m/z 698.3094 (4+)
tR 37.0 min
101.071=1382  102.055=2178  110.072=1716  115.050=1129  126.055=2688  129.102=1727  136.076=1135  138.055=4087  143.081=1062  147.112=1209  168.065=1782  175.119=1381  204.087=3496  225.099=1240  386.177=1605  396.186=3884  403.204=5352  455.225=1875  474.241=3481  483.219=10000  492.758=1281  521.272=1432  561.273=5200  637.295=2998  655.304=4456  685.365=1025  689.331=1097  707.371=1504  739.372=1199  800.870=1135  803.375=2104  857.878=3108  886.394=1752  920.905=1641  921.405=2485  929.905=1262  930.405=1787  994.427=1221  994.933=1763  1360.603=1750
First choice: NDRW[+15.9949]QEPERPAGFDGSEGGQSAGGNR (confidence 0.25)
Observed mass: 2789.208 Da
Peak annotations: {"101.07": "imm. Q", "102.06": "imm. E", "175.12": "y1", "386.18": "b3", "403.20": "y4", "474.24": "y5", "561.27": "y6", "689.33": "y7", "803.38": "y9", "857.88": "b14²⁺", "886.39": "b15²⁺", "920.91": "b16-H2O²⁺", "921.41": "b16-H2O²⁺+i", "929.91": "b16²⁺", "930.41": "b16²⁺+i", "994.43": "b17²⁺", "994.93": "b17²⁺+i"}

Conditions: The biological material was derived from Drosophila melanogaster. The sample was digested using trypsin. Instrument: Q Exactive, HCD.